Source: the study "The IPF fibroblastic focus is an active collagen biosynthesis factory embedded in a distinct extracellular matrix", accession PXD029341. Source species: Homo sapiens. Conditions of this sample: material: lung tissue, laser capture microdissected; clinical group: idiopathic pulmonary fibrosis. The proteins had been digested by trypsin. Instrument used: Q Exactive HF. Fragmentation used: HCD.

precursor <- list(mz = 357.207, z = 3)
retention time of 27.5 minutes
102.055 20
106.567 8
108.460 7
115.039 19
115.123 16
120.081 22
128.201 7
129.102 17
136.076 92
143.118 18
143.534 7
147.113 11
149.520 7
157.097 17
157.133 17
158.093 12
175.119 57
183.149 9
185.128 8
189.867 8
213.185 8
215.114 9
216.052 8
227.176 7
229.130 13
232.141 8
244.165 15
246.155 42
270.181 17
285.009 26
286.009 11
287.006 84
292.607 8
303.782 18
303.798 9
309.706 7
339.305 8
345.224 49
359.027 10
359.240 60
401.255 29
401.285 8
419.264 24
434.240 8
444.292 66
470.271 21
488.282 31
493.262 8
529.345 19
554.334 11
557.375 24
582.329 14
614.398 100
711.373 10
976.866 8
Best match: K[+14.0157]YLYEIAR (probable, 85%); or something else (outside chance, 15%)
Modified residues: methylation on K1
Molecular formula: C51H80N12O13
Explained intensity: 38%
Observed mass: 1068.599 Da
Order not fixed by the main ion series: K1-L3
Fragment assignments:
136.076	imm(Y)
359.240	y3
175.119	y1
246.155	y2
488.282	y4
401.255	b3-H2O
419.264	b3
470.271	y4-H2O
102.055	imm(E)
115.123	a1
582.329	b4
229.130	y2-NH3
158.093	y1-NH3
554.334	a4
711.373	b5